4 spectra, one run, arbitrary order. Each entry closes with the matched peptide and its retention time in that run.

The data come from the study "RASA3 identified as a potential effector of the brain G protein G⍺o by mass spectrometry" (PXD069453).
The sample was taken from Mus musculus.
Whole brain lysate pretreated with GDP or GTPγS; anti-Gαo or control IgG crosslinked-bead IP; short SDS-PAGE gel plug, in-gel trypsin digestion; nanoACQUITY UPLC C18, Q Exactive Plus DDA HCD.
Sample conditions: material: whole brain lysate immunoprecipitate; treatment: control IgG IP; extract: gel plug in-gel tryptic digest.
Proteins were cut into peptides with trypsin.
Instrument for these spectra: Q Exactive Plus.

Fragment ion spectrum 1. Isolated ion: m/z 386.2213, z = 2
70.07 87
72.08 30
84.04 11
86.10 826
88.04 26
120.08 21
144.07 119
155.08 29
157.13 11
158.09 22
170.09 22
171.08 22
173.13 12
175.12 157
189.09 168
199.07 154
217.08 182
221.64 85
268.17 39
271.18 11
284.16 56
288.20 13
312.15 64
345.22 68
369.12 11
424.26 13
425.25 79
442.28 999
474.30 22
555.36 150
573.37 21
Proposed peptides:
  DTLPGLR (99%)
Assigned peaks:
ion	m/z
y1	175.12
y2	288.20
y3	345.22
y4	442.28
y4++	221.64
y5	555.36
b2	217.08
y1-NH3	158.09
y2-NH3	271.18
y4-H2O	424.26
y4-NH3	425.25
b2-H2O	199.07
b3-H2O	312.15
a1	88.04
a2	189.09
internal PG	155.08
internal LPG	268.17
immonium P	70.07
immonium L/I	86.10
Eluted at 70.2 min

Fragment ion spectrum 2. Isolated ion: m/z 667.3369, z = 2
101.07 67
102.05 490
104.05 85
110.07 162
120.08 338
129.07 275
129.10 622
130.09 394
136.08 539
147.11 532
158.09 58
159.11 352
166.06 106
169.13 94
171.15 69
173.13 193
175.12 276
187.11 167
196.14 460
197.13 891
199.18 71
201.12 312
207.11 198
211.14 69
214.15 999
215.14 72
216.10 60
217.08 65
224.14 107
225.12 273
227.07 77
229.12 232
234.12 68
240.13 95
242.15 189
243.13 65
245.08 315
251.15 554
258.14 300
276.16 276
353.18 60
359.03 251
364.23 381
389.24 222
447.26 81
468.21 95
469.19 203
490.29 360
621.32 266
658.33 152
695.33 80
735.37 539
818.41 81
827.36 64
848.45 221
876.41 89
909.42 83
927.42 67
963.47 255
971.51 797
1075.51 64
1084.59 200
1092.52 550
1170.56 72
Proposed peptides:
  QIEDLNMTLEK (99%)
Assigned peaks:
ion	m/z
y1	147.11
y2	276.16
y3	389.24
y4	490.29
y5	621.32
y6	735.37
y7	848.45
y8	963.47
y9	1092.52
b2	242.15
y1-H2O	129.10
y1-NH3	130.09
y2-H2O	258.14
y9-NH3	1075.51
b2-H2O	224.14
b2-NH3	225.12
b3-H2O	353.18
b4-H2O	468.21
b4-NH3	469.19
b6-H2O	695.33
b7-NH3	827.36
b8-H2O	927.42
a1	101.07
a2	214.15
p-H2O++	658.33
internal TL-H2O	197.13
internal DL-CO	201.12
internal TL	215.14
internal ED-CO	217.08
internal ED-H2O	227.07
internal DL	229.12
internal IE	243.13
internal ED	245.08
immonium E	102.05
immonium M	104.05
Eluted at 98.0 min

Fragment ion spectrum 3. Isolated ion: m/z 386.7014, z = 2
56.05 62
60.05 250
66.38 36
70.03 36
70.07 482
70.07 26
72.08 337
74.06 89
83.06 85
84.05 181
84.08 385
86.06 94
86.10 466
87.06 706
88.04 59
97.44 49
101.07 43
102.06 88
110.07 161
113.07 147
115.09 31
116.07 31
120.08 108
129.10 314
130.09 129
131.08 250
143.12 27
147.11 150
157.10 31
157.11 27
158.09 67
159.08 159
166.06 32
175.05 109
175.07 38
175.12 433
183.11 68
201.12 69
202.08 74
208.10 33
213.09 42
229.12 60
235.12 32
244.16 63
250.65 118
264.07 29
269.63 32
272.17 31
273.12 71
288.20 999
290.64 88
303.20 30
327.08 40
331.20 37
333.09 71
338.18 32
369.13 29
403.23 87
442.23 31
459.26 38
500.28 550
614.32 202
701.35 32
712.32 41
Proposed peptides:
  ASNPDLR (99%)
Assigned peaks:
ion	m/z
y1	175.12
y2	288.20
y3	403.23
y4	500.28
y4++	250.65
y5	614.32
y6	701.35
b2	159.08
b3	273.12
y1-H2O	157.11
y1-NH3	158.09
a2	131.08
internal DL-CO	201.12
internal SN	202.08
internal PD	213.09
internal DL	229.12
immonium S	60.05
immonium P	70.07
immonium L/I	86.10
immonium N	87.06
immonium D	88.04
Eluted at 28.2 min

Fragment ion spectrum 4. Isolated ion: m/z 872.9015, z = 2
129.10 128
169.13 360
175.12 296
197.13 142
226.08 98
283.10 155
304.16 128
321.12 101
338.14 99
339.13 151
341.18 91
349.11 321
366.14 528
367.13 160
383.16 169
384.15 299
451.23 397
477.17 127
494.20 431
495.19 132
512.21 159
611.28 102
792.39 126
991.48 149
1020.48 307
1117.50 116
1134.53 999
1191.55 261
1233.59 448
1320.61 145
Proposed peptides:
  (-17.03)-QNGTQVNNNNNIFER (99%)
Assigned peaks:
ion	m/z
y1	175.12
y2	304.16
y3	451.23
y6	792.39
y8	1020.48
y9	1134.53
y10	1233.59
b2	226.08
b3	283.10
b4	384.15
b5	512.21
b6	611.28
y9-NH3	1117.50
b4-H2O	366.14
b4-NH3	367.13
b5-H2O	494.20
b5-NH3	495.19
Eluted at 83.8 min